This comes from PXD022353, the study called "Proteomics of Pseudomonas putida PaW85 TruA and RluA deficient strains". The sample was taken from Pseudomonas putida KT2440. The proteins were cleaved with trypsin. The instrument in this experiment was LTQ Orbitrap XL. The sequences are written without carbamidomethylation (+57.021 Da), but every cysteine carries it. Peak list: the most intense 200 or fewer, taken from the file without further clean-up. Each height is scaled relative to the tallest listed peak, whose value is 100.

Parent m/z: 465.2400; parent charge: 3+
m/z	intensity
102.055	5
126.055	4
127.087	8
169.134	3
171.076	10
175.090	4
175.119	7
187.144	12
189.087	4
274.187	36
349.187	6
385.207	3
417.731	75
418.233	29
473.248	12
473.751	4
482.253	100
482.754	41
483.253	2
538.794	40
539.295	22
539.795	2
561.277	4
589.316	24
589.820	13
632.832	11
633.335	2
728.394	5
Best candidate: ESTLEGFRAEVR, 0.99
Modified residues: none | Share of listed intensity explained: 88% | Cleavages seen: 7 of 11 | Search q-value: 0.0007 | Precursor neutral mass: 1392.698 Da
Fragment assignments: 175.119: y1, 274.187: y2, 417.731: y7++, 482.253: y8++, 538.794: y9++, 589.316: y10++, 632.832: y11++, 473.248: y8-H2O++, 102.055: a1, 189.087: a2, 418.233: y7++ 13C, 473.751: y8-H2O++ 13C, 482.754: y8++ 13C, 483.253: y8++ 13C2, 539.295: y9++ 13C, 539.795: y9++ 13C2, 589.820: y10++ 13C, 633.335: y11++ 13C